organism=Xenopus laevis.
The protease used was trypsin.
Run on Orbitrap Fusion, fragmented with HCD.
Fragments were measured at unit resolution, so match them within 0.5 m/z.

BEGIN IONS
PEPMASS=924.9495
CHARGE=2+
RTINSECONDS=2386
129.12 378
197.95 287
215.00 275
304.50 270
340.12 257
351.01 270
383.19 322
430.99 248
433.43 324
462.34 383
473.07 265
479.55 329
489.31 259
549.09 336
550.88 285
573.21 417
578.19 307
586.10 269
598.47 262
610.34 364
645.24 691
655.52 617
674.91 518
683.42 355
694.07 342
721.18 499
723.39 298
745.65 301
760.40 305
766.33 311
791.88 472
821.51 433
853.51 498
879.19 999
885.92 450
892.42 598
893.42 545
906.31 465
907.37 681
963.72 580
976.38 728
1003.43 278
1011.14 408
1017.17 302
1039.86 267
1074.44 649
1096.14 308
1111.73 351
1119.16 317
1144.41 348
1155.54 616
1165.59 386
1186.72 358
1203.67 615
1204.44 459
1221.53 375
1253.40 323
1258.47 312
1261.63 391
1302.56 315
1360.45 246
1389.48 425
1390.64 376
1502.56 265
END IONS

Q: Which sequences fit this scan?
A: TASSISVEADQDGVTVNR
Match confidence: very high, 99%

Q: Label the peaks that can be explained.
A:
ion	m/z
y6	645.24
y10	1074.44
y11	1203.67
y13	1389.48
b13	1261.63
y13 iso1	1390.64
y12	1302.56
y7	760.40
y9	1003.43
y14	1502.56
y4	489.31
b14	1360.45

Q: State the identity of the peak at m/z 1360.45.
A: m/z 1360.45: b14, the first 14 residues (TASSISVEADQDGV), charge 1+.

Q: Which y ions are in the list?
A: y4, y6, y7, y9, y10, y11, y12, y13 and y14.

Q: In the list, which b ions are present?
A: b13 and b14.

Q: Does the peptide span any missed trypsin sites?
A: No, none.